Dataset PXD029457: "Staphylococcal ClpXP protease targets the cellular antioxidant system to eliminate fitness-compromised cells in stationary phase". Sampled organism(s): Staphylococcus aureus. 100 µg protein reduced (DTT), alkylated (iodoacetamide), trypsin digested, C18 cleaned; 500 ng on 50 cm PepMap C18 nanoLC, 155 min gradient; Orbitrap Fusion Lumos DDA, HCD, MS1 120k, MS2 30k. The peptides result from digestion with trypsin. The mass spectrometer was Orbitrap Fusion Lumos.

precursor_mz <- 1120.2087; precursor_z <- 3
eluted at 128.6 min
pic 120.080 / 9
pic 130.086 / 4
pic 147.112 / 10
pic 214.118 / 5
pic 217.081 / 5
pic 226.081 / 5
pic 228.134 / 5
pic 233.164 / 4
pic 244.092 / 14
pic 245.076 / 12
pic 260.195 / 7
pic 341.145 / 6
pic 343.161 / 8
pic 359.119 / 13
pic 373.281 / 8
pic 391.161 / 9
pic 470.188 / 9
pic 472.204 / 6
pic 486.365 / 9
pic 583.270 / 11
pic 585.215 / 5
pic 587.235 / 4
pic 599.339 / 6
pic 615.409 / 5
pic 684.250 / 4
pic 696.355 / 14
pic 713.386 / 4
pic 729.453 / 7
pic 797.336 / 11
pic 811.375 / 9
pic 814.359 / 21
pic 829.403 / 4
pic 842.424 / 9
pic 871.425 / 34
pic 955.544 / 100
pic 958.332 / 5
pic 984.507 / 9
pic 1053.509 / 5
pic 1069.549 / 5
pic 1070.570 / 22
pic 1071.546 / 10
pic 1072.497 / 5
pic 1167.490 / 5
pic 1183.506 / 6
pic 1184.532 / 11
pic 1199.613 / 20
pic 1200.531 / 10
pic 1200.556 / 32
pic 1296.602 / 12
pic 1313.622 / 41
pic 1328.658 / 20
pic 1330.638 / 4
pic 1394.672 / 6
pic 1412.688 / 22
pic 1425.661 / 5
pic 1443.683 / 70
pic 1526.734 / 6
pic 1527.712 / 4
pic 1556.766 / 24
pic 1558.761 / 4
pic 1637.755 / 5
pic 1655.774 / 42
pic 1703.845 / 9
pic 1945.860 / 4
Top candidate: DENLDNLKEEIVNEFIDEEDPENELLIK (confidence 99%)
Molecular formula: C145H228N34O57
Precursor error: +1.6 ppm
Bond coverage: 22 of 27
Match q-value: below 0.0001
Taxon: Staphylococcus aureus
Measured neutral mass: 3357.604 Da
Order not shown by the fragments: D1-E2, N6-L7, K8-E10, P21-E22
Marked peaks:
120.080 immonium F
130.086 y1-NH3
147.112 y1
214.118 VN internal
217.081 a2
226.081 EN-H2O internal
228.134 NL internal
244.092 EN internal
245.076 b2
260.195 y2
341.145 PEN internal
343.161 NLD internal
359.119 b3
373.281 y3
391.161 NEF internal
470.188 PENE internal
472.204 b4
486.365 y4
583.270 PENEL internal
587.235 b5
615.409 y5
684.250 b6-NH3
696.355 PENELL internal
729.453 y6
797.336 b7-NH3
814.359 b7
955.544 y8
1070.570 y9
1183.506 b10-NH3
1199.613 y10
1200.531 b10
1296.602 b11-NH3
1313.622 b11
1328.658 y11
1394.672 b12-H2O
1412.688 b12
1425.661 y12-H2O
1443.683 y12
1526.734 b13
1556.766 y13
1637.755 b14-H2O
1655.774 b14
1703.845 y14